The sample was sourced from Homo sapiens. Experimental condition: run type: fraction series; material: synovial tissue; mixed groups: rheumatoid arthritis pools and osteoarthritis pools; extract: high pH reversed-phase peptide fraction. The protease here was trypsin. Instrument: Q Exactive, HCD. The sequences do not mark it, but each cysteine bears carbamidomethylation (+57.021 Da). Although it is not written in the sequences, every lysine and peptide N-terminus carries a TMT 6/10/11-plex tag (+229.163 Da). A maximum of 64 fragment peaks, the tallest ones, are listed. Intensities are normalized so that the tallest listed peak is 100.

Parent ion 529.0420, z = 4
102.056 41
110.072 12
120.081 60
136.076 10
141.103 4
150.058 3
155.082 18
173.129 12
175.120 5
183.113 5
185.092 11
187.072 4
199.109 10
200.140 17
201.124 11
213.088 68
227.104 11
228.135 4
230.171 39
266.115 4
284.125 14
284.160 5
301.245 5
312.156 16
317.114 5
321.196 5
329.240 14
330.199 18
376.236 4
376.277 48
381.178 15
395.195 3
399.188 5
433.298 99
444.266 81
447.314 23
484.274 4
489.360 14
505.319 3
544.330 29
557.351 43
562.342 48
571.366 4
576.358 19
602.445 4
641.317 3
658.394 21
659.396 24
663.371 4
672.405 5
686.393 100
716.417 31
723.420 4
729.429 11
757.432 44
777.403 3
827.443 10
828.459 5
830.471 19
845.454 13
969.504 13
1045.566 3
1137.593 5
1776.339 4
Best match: VDIEAPDVSLEGPEGK [firm]
PTMs: only the fixed ones; Calculated mass: 2112.1356 Da; Error: +1.6 ppm; Share of listed intensity explained: 77%; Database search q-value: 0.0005; From protein: Neuroblast differentiation-associated protein AHNAK (AHNAK, Q09666); Residues: 1162-1177; Taxon: Homo sapiens
Peaks accounted for: 102.056 Imm-E; 155.082 internal-GP; 173.129 internal-SL-CO; 183.113 internal-SL-H2O; 185.092 internal-PD-CO; 187.072 internal-EG; 199.109 internal-PE-CO; 201.124 internal-SL; 213.088 internal-PD; 227.104 internal-PE; 230.171 cleaved tag; 284.125 internal-APD; 301.245 a1+; 312.156 internal-PDV; 321.196 y4-H2O++; 329.240 b1+; 330.199 y4++; 376.277 y1+; 399.188 internal-PDVS; 433.298 y2+; 444.266 b2+; 544.330 y3-H2O+; 557.351 b3+; 562.342 y3+; 641.317 internal-PDVSLE; 658.394 a4+; 659.396 y4+; 686.393 b4+; 716.417 y5+; 757.432 b5+; 827.443 y6-H2O+; 845.454 y6+; 969.504 b7+; 1045.566 y8+; 1137.593 b9-H2O+